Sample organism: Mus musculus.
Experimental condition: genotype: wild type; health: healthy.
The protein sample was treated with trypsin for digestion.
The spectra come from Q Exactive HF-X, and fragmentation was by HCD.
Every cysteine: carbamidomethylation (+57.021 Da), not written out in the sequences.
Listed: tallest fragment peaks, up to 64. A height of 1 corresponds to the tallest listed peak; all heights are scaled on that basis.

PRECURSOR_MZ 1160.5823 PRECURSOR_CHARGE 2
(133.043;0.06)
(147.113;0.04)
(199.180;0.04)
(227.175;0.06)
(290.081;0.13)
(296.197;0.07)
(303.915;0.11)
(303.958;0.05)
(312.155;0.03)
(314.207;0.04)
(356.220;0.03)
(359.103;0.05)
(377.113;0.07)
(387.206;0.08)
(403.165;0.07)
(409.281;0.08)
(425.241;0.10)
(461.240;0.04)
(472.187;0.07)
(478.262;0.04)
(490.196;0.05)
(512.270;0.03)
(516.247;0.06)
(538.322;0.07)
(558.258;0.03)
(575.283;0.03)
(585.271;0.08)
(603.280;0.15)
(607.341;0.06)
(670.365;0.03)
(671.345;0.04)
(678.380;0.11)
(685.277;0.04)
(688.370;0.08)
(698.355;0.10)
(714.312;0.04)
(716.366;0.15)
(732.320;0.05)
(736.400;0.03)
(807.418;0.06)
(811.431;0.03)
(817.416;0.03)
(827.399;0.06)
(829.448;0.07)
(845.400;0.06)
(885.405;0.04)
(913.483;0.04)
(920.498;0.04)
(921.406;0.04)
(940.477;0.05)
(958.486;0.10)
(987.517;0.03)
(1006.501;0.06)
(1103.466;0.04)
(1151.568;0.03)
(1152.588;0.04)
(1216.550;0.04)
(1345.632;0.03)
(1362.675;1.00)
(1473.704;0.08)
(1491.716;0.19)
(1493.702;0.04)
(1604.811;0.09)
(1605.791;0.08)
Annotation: 147.113 y1 +K; 478.262 y3 +W(+31.99)I; 678.380 y5 +SL; 807.418 y6 +E; 920.498 y7 +L; 1362.675 y11; 1491.716 y12 +E; 1604.811 y13 +L; 227.175 b2 +LL; 387.206 b3 +C; 516.247 b4 +E; 603.280 b5 +S; 716.366 b6 +L; 829.448 b7 +L; 958.486 b8 +E; 461.240 y3-NH3; 1345.632 y11-NH3; 1473.704 y12-H2O; 585.271 b5-H2O; 698.355 b6-H2O; 811.431 b7-H2O; 940.477 b8-H2O; 199.180 a2; 575.283 a5; 688.370 a6; 1151.568 precursor-H2O++; 290.081 int. CE; 296.197 int. SLL-H2O; 314.207 int. SLL; 356.220 int. LLE; 359.103 int. CES-H2O; 377.113 int. CES; 403.165 int. LCE; 490.196 int. LCES; 133.043 Imm-C(cam)
Call: LLCESLLEPGCQLESLW(+31.99)IK - very likely
PTMs: dioxidation on W17
Elemental formula: C102H166N24O33S2
Precursor mass error: +0.4 ppm
Explained intensity: 70%
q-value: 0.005
Protein match: Ribonuclease inhibitor (Rnh1, Q91VI7)
Residues: 298-316
Measured neutral mass: 2319.150 Da
Stretches of unproven order: P9-Q12, S15-L16, W17-I18